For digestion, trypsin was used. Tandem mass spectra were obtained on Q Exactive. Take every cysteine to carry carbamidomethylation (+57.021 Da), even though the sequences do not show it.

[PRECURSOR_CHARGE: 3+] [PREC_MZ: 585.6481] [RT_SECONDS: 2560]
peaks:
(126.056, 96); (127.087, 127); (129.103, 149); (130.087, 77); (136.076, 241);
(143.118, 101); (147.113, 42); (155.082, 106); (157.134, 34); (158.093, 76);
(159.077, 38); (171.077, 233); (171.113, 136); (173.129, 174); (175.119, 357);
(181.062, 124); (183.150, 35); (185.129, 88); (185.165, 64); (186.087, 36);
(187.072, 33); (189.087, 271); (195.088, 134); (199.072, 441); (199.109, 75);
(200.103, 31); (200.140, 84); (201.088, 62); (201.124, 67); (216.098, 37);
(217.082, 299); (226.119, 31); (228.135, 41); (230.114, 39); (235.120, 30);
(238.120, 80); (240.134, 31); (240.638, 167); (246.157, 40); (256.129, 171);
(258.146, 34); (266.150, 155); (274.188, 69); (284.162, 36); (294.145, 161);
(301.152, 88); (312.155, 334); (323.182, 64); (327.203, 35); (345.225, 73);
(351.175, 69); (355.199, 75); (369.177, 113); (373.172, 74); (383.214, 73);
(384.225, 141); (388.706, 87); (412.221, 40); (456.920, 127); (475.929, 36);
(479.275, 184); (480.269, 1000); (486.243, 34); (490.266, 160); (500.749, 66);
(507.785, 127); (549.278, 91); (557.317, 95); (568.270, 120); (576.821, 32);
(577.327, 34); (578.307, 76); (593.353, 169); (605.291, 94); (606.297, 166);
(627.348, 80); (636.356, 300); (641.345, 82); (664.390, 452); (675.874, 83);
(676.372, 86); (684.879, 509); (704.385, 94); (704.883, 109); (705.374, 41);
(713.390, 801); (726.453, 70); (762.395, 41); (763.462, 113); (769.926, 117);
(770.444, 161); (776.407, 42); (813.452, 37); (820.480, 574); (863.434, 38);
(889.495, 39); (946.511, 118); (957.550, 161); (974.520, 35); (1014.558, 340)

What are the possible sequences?
ESLGPTGVGHGVALPHAR
ID confidence: 0.99
Alternative assignments: none

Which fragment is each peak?
175.119 (y1), 246.157 (y2), 383.214 (y3), 480.269 (y4), 240.638 (y4++), 593.353 (y5), 664.390 (y6), 763.462 (y7), 820.480 (y8), 957.550 (y9), 479.275 (y9++), 1014.558 (y10), 507.785 (y10++), 557.317 (y11++), 636.356 (y13++), 684.879 (y14++), 713.390 (y15++), 475.929 (y15+++), 769.926 (y16++), 813.452 (y17++), 217.082 (b2), 158.093 (y1-NH3), 627.348 (y13-H2O++), 675.874 (y14-H2O++), 676.372 (y14-NH3++), 704.385 (y15-H2O++), 704.883 (y15-NH3++), 199.072 (b2-H2O), 312.155 (b3-H2O), 369.177 (b4-H2O), 189.087 (a2), 127.087 (internal-GP-CO), 143.118 (internal-LG-CO), 155.082 (internal-GP), 157.134 (internal-AL-CO), 159.077 (internal-TG), 171.113 (internal-LG), 173.129 (internal-SL-CO), 185.129 (internal-AL), 195.088 (internal-GH), 199.109 (internal-PT), 201.124 (internal-SL), 228.135 (internal-GVA), 235.120 (internal-PH), 238.120 (internal-GPT-H2O), 240.134 (internal-SLG-H2O), 256.129 (internal-GPT), 258.146 (internal-SLG), 355.199 (internal-SLGP), 412.221 (internal-PTGVG), 549.278 (internal-PTGVGH)